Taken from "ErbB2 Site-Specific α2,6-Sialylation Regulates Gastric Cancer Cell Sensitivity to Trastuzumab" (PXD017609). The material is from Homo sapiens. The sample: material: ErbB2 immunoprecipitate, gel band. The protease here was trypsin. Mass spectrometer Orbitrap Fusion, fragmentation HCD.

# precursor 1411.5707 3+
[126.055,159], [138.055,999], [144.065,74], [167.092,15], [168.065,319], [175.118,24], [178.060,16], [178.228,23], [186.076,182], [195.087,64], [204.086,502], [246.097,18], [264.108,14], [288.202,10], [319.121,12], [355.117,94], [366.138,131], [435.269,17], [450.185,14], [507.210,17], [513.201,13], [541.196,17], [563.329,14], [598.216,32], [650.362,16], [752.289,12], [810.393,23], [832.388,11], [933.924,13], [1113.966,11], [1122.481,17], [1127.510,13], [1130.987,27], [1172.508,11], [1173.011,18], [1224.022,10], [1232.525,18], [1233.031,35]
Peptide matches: {"GHC[Carbamidomethyl]WGPGPTQC[Carbamidomethyl]VNC[Carbamidomethyl]SQFLR plus an N-glycan near 1972 Da; its composition is open": 0.90}
Interpreted peaks:
[126.055,159] = unknown, [138.055,999] = HexNAc fragment, [144.065,74] = HexNAc fragment, [167.092,15] = a2, [168.065,319] = HexNAc-2H2O, [175.118,24] = y1, [178.060,16] = b3++, [178.228,23] = unknown, [186.076,182] = HexNAc-H2O, [195.087,64] = b2, [204.086,502] = HexNAc, [246.097,18] = unknown, [264.108,14] = unknown, [288.202,10] = y2, [319.121,12] = unknown, [355.117,94] = b3, [366.138,131] = HexHexNAc, [435.269,17] = y3, [450.185,14] = unknown, [507.210,17] = unknown, [513.201,13] = a4, [541.196,17] = b4, [563.329,14] = y4, [598.216,32] = b5, [650.362,16] = y5, [752.289,12] = b7, [810.393,23] = y6, [832.388,11] = y14++, [933.924,13] = unknown, [1113.966,11] = unknown, [1122.481,17] = unknown, [1127.510,13] = unknown, [1130.987,27] = Y0++, [1172.508,11] = unknown, [1173.011,18] = unknown, [1224.022,10] = unknown, [1232.525,18] = Y1++, [1233.031,35] = Y1++ 13C